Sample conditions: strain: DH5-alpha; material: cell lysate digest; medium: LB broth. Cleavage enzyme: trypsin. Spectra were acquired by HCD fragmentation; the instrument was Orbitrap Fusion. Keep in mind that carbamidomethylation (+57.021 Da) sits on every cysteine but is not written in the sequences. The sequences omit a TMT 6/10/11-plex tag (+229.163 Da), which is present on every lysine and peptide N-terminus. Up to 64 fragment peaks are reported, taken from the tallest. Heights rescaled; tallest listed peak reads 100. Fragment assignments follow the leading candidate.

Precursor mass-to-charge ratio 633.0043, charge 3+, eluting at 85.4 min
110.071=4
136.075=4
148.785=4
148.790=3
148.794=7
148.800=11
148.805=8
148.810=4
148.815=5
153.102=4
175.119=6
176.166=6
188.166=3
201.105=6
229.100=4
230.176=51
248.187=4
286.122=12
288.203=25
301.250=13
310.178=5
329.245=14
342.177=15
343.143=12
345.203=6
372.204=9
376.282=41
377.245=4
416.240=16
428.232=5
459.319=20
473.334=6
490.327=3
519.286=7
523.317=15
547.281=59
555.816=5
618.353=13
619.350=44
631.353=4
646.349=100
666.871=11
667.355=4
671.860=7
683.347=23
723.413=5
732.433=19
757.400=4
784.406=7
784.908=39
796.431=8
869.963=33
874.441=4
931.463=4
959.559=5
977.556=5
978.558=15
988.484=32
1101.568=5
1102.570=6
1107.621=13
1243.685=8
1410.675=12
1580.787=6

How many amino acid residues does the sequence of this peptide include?
13 residues long.

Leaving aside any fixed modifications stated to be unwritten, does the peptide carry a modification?
Yes, it carries oxidation on M12.

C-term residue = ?
Lysine [K].

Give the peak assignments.
y1 +K = 376.282, y2 +M(ox) = 523.317, y3 +C = 683.347, y3^2+ = 342.177, y4 +L = 796.431, b1 +D = 345.203, b2 +A = 416.240, b3 +M = 547.281, b4 +V = 646.349, b6 +PM = 874.441, b7 +G = 931.463, b8 +G = 988.484, b9 +L = 1101.568, y2-CH4SO = 459.319, y3-CH4SO = 619.350, y3-CH4SO^2+ = 310.178, y4-CH4SO = 732.433, y7-CH4SO = 959.559, y10-NH3^2+ = 667.355, a3 = 519.286, a4 = 618.353, internal-PMG = 286.122, b9 M+1 = 1102.570

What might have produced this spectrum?
#1 DAMVPMGGLLCM(ox)K [99%]

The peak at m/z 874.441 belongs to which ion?
m/z 874.441 is due to b6, that is, the first 6 residues (DAMVPM), charge 1+.